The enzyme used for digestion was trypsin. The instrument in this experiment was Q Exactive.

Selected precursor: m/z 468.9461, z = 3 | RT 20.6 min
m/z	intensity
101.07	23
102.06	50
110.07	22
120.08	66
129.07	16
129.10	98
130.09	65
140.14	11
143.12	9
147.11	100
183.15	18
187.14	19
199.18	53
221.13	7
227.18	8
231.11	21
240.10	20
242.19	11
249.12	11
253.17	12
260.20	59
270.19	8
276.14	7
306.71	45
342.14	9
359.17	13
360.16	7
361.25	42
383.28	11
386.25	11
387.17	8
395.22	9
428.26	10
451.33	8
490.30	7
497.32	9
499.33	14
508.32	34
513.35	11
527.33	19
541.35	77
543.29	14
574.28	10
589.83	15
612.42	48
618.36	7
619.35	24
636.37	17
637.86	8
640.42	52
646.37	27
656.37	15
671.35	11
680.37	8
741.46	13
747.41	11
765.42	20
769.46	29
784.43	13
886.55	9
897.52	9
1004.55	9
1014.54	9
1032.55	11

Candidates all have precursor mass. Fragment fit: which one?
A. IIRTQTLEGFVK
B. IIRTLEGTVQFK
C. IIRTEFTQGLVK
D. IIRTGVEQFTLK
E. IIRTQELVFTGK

Candidate D. Matches (b and y ions) = 5 for A, 5 for B, 5 for C, 14 for D and 5 for E.

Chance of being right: 99%
Marked peaks: 101.07 is imm Q | 102.06 is imm E | 120.08 is imm F | 129.10 is y1-H2O | 130.09 is y1-NH3 | 147.11 is y1 | 199.18 is a2 | 221.13 is FT-CO internal | 227.18 is b2 | 231.11 is FT-H2O internal | 242.19 is y2-H2O | 249.12 is FT internal | 260.20 is y2 | 270.19 is IR internal | 276.14 is QF internal | 361.25 is y3 | 383.28 is b3 | 428.26 is IRTG internal | 490.30 is y4-H2O | 508.32 is y4 | 513.35 is a5 | 541.35 is b5 | 589.83 is y10(2+) | 612.42 is a6 | 618.36 is y5-H2O | 619.35 is y5-NH3 | 636.37 is y5 | 637.86 is y11-NH3(2+) | 640.42 is b6 | 646.37 is y11(2+) | 741.46 is a7 | 747.41 is y6-H2O | 765.42 is y6 | 769.46 is b7 | 897.52 is b8 | 1004.55 is y9-H2O